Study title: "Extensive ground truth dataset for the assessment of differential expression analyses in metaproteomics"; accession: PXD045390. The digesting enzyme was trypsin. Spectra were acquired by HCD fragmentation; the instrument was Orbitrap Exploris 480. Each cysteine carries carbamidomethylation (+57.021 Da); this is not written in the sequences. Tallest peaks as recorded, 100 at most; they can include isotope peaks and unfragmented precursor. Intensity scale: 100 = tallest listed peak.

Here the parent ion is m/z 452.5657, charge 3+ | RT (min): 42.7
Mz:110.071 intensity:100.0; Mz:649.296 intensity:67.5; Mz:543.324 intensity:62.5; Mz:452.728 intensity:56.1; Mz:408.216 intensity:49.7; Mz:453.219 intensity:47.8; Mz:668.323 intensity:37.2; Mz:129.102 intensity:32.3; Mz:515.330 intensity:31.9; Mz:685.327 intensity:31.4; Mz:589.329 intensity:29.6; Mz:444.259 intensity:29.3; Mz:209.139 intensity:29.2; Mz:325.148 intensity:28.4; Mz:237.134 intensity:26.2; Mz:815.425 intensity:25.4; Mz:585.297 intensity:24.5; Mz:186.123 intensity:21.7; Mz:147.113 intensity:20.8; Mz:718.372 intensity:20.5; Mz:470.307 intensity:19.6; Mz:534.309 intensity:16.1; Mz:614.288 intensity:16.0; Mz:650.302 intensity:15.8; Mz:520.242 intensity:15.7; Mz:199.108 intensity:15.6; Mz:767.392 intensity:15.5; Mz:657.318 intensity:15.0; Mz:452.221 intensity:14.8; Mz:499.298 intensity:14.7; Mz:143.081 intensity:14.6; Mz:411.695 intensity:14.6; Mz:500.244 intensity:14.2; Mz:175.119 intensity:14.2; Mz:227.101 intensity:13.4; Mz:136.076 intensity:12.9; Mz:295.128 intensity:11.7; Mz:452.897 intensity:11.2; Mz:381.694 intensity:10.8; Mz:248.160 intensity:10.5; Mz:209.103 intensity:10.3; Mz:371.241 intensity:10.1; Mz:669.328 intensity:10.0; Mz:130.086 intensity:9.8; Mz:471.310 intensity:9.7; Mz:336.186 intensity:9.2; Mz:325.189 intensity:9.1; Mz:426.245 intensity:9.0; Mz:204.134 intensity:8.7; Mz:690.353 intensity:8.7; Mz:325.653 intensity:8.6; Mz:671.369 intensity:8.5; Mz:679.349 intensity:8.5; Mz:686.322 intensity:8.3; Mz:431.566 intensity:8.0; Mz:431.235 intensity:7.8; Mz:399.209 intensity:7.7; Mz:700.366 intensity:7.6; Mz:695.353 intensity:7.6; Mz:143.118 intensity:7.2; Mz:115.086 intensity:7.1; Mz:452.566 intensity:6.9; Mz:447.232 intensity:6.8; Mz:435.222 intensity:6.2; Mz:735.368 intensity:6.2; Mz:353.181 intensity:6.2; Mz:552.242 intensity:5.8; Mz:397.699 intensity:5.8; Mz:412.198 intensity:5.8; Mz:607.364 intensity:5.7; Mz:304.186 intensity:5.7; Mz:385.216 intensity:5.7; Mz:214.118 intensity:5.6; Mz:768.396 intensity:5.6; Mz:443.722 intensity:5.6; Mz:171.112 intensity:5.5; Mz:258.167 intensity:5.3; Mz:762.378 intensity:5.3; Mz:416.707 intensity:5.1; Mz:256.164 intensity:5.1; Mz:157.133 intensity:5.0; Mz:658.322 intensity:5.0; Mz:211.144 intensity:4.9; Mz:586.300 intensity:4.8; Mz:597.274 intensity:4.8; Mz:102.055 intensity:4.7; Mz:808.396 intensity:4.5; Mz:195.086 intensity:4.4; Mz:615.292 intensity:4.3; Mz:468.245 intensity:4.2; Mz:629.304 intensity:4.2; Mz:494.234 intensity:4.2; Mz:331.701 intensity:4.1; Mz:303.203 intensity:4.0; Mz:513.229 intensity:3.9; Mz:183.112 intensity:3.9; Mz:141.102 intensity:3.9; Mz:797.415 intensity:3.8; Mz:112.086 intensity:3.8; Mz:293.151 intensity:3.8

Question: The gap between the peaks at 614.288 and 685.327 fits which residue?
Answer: The interval measures 71.039 and matches alanine (A), residue mass 71.037.

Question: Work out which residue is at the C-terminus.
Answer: It is arginine (R).

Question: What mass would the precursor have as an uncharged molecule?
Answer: 1354.675 Da. Working: subtract the proton mass 1.00728 from the m/z, then multiply by 3.

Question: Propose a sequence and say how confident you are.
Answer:
* RLDDNAHVM(+15.99)LR (99%)

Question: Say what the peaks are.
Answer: 110.07 imm H; 112.09 imm R-NH3; 175.12 y1; 304.19 y5-CH4SO(2+); 336.19 y5(2+); 371.24 y3-CH4SO; 385.22 b3; 411.70 b7(2+); 412.20 b7(2+)+i; 431.24 precursor-CH4SO(3+); 431.57 precursor-CH4SO(3+)+i; 452.57 precursor(3+); 452.90 precursor(3+)+i; 470.31 y4-CH4SO; 471.31 y4-CH4SO+i; 500.24 b4; 534.31 y4; 607.36 y5-CH4SO; 614.29 b5; 615.29 b5+i; 671.37 y5; 685.33 b6
Likely also present: SRVTVPEGTQVGK (3+), giving 147.11 y1; 204.13 y2; 303.20 y3; 444.26 b4; 543.32 b5; 589.33 y6; 718.37 y7; 815.43 y8